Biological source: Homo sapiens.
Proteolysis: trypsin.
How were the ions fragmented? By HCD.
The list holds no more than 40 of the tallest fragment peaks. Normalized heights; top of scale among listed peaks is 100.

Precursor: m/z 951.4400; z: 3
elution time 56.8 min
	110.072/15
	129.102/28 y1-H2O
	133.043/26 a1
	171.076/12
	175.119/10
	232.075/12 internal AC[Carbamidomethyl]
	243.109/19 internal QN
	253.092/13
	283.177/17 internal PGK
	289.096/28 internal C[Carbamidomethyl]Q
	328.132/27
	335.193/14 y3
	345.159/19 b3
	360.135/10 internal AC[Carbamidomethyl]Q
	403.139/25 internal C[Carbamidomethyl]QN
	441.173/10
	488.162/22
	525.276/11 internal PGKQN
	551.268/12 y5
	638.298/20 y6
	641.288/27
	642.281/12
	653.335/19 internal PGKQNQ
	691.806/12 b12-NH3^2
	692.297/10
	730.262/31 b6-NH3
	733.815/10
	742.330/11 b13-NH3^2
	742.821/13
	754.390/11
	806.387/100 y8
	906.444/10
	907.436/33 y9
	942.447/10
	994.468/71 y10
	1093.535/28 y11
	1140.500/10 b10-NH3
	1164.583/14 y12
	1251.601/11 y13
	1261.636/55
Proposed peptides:
1. C[Carbamidomethyl]IAC[Carbamidomethyl]QNPGKQNQTTSAVSTPASSETSK - 0.90
Modified residues: carbamidomethylation on C1 and carbamidomethylation on C4 | Chemical formula: C113H190N36O46S2 | Calculated monoisotopic mass: 2851.3076 Da | Share of listed intensity explained: 68% | Backbone bonds with an ion: 10 of 26 | Order not fixed by the main ion series: C1-A3, C4-T14, P20-A21, S23-E24, T25-K27